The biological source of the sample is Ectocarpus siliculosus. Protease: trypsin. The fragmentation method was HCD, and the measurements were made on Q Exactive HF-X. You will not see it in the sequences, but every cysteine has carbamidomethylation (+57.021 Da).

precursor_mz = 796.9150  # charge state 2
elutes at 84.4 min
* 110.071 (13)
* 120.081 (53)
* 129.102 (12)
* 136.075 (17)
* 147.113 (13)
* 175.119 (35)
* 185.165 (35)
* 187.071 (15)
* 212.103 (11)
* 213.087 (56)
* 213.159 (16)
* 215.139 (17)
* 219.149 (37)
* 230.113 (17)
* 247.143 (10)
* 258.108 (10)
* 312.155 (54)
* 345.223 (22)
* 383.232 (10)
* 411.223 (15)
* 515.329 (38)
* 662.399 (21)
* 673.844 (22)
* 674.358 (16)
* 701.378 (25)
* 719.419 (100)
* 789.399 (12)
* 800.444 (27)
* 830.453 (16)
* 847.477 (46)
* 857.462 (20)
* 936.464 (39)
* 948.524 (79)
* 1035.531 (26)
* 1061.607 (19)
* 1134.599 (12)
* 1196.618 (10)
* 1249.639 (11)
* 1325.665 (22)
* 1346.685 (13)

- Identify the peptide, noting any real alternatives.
  1. FVPDVVFDDEGLIK, probability 99%

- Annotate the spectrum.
    312.155 int VPD
  120.081 imm F
  936.464 y8
  219.149 a2
  1035.531 y9
  673.844 y12^2
  411.223 int VPDV
  1346.685 y12
  147.113 y1
  129.102 y1-H2O
  1134.599 y10
  789.399 y7
  1249.639 y11
  247.143 b2
Apparently also in the isolation window: VIGFHFVGPNAGEITQGFGLAVR, charge 3, m/z 796.09; its peaks: y1 175.119, b2 213.159, y3 345.223, y5 515.329, y6 662.399, b6 701.378, y7 719.419, b7 800.444, y8 847.477, b8 857.462, y9 948.524, y10 1061.607, b12 1196.618, b13 1325.665